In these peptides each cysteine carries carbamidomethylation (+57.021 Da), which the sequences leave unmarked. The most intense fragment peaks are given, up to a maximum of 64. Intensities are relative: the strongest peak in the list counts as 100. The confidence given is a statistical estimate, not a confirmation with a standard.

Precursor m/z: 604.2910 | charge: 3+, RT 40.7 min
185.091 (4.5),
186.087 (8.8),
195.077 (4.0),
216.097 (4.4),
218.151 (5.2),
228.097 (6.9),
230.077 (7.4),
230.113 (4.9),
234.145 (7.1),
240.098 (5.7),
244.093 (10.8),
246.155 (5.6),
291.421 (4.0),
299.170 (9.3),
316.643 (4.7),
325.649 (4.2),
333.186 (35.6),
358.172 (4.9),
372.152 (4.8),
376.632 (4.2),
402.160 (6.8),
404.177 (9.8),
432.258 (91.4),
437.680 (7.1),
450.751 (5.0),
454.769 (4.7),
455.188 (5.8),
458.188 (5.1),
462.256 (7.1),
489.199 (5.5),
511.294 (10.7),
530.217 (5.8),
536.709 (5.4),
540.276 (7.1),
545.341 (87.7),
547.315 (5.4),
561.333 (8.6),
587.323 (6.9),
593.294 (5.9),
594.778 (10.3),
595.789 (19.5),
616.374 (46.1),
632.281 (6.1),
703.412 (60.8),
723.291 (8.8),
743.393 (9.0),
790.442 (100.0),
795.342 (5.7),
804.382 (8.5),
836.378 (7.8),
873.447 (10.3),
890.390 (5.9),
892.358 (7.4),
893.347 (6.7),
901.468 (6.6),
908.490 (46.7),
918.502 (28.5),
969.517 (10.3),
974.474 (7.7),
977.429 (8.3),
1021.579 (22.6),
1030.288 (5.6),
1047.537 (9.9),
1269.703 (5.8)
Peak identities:
* 216.10 = internal SQ
* 230.11 = internal QT
* 244.09 = internal NE
* 246.16 = y2+
* 333.19 = y3+
* 372.15 = internal NEQ
* 402.16 = internal GTNE
* 404.18 = b4+
* 432.26 = y4+
* 450.75 = y9-H2O++
* 530.22 = b6-H2O+
* 545.34 = y5+
* 616.37 = y6+
* 703.41 = y7+
* 790.44 = y8+
* 892.36 = b9+
* 901.47 = y9-NH3+
* 918.50 = y9+
* 1047.54 = y10+
First choice: SSQTSGTNEQSSAIVSAR with an M+1 precursor (65%) or SSQTSGTN(deam)EQSSAIVSAR (25%)

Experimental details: Sample source (organism): Homo sapiens. Recorded for this sample: material: cell lysate tryptic digest; method: 1D RP UHPLC-MS/MS, 360 min gradient. For digestion, trypsin was used. How were the ions fragmented? By HCD.